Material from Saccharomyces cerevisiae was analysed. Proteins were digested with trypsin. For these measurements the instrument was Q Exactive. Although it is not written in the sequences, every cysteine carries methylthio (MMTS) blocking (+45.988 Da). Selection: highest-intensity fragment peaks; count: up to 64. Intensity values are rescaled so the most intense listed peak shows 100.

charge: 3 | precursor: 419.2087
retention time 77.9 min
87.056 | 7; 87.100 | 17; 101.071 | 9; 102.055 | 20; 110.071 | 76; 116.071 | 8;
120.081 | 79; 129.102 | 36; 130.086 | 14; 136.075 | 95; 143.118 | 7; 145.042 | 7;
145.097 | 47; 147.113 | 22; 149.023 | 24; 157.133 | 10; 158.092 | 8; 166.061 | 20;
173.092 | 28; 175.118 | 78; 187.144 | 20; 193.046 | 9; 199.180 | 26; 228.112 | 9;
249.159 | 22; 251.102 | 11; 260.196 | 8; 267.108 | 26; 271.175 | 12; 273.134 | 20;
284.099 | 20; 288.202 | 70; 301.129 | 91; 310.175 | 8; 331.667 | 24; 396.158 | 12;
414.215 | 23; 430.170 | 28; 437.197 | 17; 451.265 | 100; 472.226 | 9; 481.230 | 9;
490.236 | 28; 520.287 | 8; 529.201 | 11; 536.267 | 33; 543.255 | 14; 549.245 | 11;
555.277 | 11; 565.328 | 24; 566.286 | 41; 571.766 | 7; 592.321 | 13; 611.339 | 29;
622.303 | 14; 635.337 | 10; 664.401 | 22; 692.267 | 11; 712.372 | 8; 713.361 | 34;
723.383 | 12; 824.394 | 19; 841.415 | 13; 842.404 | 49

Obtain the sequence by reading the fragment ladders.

From precursor m/z 419.2087 and charge 3+, the neutral mass comes to 1254.604 Da.

From the C-terminus, the y series, with water plus one proton (19.018) as its origin:
y1 175.118: +156.100 = R
y2 288.202: +113.084 = L/I
y3 451.265: +163.063 = Y
y4 566.286: +115.021 = possibly D
y5 713.361: +147.075 = F
y6 842.404: +129.043 = E
From the last y ion to the intact peptide (MH+): 413.21 = unidentified residues

The b series is read from the N-terminus and starts from a proton (1.007):
b? 414.215: +413.208 = unidentified residues
b? 543.255: +129.040 = E

What the steps support is [413.208 Da]EF[115.021 Da]YLR; they leave the rest open. Read L as L or I.

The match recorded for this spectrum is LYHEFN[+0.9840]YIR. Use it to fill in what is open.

Gap 413.208 -> LYH (413.206)
Gap 115.021 -> N[+0.9840] (115.027)
Its calculated mass is 1254.603 Da, and the precursor gives 1254.604.

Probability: 0.99
Fragment assignments:
175.118: y1+
288.202: y2+
451.265: y3+
566.286: y4+
713.361: y5+
842.404: y6+
490.236: y7++
571.766: y8++
414.215: b3+
543.255: b4+
158.092: y1-NH3+
271.175: y2-NH3+
824.394: y6-H2O+
481.230: y7-H2O++
249.159: a2+
267.108: HE internal
273.134: YH-CO internal
301.129: YH internal
430.170: YHE internal
529.201: HEFN[+0.9840] internal
102.055: imm. E
110.071: imm. H
120.081: imm. F
136.075: imm. Y